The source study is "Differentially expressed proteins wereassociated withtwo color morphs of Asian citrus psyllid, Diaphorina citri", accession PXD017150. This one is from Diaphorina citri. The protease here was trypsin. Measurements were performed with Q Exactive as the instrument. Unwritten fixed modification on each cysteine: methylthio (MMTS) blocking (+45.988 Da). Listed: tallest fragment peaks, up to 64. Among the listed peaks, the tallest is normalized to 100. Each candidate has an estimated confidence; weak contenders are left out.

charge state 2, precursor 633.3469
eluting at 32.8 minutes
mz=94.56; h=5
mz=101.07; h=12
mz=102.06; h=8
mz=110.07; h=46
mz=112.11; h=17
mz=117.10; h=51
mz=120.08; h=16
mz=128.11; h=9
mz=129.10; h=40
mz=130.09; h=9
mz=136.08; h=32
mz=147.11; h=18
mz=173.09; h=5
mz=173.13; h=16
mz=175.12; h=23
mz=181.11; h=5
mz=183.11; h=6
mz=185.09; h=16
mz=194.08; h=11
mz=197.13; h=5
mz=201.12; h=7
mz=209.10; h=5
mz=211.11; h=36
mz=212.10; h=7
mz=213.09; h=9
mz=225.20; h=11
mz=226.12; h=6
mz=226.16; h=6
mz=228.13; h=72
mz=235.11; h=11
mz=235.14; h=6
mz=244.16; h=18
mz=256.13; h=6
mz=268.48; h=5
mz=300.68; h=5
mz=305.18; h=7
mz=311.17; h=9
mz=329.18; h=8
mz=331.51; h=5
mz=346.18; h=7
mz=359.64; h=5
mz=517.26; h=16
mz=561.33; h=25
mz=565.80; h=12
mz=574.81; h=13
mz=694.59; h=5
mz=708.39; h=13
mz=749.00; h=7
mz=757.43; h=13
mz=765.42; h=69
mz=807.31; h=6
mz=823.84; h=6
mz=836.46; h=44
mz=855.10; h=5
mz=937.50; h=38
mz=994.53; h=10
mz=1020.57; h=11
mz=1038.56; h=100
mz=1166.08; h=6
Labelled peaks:
ion	m/z
y1	175.12
y5	561.33
y6	708.39
y7	765.42
y8	836.46
y9	937.50
y10	1038.56
b2	228.13
b3	329.18
y11-H2O++	574.81
b2-NH3	211.11
b3-H2O	311.17
int TA	173.09
immonium Q	101.07
immonium F	120.08
Possible peptides:
* VQTTAGFATTLR, secure, 99%
Modifications: none; Molecular formula: C55H92N16O18; Precursor error: +1.3 ppm; Explained intensity: 48%; Bond coverage: 7 of 11; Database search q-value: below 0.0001